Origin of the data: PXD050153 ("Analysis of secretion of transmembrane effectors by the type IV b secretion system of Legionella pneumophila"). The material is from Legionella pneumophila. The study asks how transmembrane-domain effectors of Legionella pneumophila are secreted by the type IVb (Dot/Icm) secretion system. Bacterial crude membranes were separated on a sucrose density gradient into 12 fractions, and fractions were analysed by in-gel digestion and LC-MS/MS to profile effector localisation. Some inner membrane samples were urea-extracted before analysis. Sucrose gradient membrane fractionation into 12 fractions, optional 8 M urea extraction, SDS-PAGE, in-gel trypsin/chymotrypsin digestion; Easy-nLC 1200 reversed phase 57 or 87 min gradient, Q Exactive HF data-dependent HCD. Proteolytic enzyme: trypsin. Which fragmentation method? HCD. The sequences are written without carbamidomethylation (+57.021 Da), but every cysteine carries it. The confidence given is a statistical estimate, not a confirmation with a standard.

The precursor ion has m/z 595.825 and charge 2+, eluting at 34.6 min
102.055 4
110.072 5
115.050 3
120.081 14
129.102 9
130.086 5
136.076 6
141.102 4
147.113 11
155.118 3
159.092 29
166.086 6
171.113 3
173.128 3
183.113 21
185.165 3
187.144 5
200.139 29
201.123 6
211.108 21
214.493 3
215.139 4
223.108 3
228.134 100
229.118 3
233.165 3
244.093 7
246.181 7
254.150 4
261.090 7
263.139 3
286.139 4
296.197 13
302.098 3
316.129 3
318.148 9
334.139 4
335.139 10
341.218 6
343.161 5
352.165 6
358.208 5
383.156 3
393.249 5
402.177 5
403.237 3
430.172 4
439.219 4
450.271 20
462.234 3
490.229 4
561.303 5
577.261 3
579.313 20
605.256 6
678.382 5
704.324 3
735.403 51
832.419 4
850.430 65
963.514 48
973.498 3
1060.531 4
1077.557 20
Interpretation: INIDGVEGFVK - 0.99
Modified residues: none
Monoisotopic mass: 1189.6343 Da
Explained intensity: 70%
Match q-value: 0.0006
Fragment matches:
102.055 4 imm. E
110.072 5 unknown
115.050 3 unknown
120.081 14 imm. F
129.102 9 y1-H2O
130.086 5 y1-NH3
136.076 6 unknown
141.102 4 unknown
147.113 11 y1
155.118 3 unknown
159.092 29 unknown
166.086 6 unknown
171.113 3 unknown
173.128 3 unknown
183.113 21 unknown
185.165 3 unknown
187.144 5 unknown
200.139 29 a2
201.123 6 int. ID-CO
211.108 21 b2-NH3
214.493 3 unknown
215.139 4 unknown
223.108 3 unknown
228.134 100 b2
229.118 3 int. ID
233.165 3 unknown
244.093 7 unknown
246.181 7 y2
254.150 4 unknown
261.090 7 unknown
263.139 3 unknown
286.139 4 int. IDG
296.197 13 unknown
302.098 3 unknown
316.129 3 int. EGF-H2O
318.148 9 unknown
334.139 4 int. EGF
335.139 10 unknown
341.218 6 b3
343.161 5 int. NID
352.165 6 unknown
358.208 5 unknown
383.156 3 unknown
393.249 5 y3
402.177 5 unknown
403.237 3 unknown
430.172 4 unknown
439.219 4 b4-NH3
450.271 20 y4
462.234 3 unknown
490.229 4 unknown
561.303 5 y5-H2O
577.261 3 unknown
579.313 20 y5
605.256 6 unknown
678.382 5 y6
704.324 3 unknown
735.403 51 y7
832.419 4 y8-H2O
850.430 65 y8
963.514 48 y9
973.498 3 unknown
1060.531 4 y10-NH3
1077.557 20 y10